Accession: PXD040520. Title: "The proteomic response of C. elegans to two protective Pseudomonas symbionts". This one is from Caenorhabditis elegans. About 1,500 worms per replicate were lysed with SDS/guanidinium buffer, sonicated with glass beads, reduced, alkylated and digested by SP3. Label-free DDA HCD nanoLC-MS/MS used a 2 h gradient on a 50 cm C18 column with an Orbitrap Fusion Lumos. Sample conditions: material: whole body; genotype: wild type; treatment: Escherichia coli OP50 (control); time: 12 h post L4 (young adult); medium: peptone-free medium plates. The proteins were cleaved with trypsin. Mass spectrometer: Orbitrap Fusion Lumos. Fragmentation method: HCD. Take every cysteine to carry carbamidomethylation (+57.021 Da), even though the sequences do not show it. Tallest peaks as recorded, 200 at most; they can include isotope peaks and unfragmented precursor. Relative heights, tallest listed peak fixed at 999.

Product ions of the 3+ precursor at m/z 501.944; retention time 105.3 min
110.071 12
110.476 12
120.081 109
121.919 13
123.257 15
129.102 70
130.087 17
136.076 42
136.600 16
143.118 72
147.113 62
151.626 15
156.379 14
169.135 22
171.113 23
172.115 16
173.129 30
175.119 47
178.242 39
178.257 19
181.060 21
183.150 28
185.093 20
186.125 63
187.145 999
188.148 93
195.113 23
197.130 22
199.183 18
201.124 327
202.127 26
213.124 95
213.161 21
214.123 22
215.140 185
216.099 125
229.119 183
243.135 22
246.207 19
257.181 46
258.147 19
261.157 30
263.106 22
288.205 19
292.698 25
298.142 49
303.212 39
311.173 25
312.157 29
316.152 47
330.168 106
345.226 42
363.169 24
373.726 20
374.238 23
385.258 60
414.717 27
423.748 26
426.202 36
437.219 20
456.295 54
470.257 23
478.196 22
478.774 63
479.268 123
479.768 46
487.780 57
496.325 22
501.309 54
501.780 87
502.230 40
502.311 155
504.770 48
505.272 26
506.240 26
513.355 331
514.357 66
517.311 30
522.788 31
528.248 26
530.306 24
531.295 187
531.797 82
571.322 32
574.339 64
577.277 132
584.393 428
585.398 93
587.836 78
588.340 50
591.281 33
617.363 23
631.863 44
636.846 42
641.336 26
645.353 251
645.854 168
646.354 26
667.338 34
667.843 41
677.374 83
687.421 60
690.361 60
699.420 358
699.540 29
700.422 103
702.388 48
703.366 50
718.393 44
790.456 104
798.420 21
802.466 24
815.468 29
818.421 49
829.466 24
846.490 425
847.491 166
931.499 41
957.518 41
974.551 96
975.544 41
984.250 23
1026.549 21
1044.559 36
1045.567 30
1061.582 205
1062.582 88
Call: TLDLSQFDAPIRK
Confidence: 0.99
Theoretical neutral mass: 1502.8093 Da
Explained intensity: 69%
Source protein: tRNA (guanine-N(7)-)-methyltransferase non-catalytic subunit (wdr-4, Q23232)
Protein positions: 235-247
Precursor neutral mass: 1502.810 Da
Order not shown by the fragments: T1-L2, P10-I11
Explained peaks: {"147.113": "y1", "303.212": "y2", "513.355": "y4", "257.181": "y4^2", "584.393": "y5", "292.698": "y5^2", "699.420": "y6", "846.490": "y7", "423.748": "y7^2", "974.551": "y8", "487.780": "y8^2", "1061.582": "y9", "531.295": "y9^2", "587.836": "y10^2", "645.353": "y11^2", "215.140": "b2", "330.168": "b3", "129.102": "y1-H2O", "130.087": "y1-NH3", "496.325": "y4-NH3", "829.466": "y7-NH3", "957.518": "y8-NH3", "478.774": "y8-H2O^2", "479.268": "y8-NH3^2", "1044.559": "y9-NH3", "197.130": "b2-H2O", "312.157": "b3-H2O", "187.145": "a2", "173.129": "LS-CO internal", "201.124": "LS internal", "216.099": "SQ internal", "229.119": "LD internal", "263.106": "FD internal", "298.142": "DLS-H2O internal", "316.152": "DLS internal", "363.169": "SQF internal", "478.196": "SQFD internal", "120.081": "F immonium", "188.148": "a2 13C", "202.127": "LS internal 13C", "479.768": "y8-NH3^2 13C", "514.357": "y4 13C", "531.797": "y9^2 13C", "585.398": "y5 13C", "588.340": "y10^2 13C", "645.854": "y11^2 13C", "646.354": "y11^2 13C2", "700.422": "y6 13C", "847.491": "y7 13C", "1045.567": "y9-NH3 13C", "1062.582": "y9 13C"}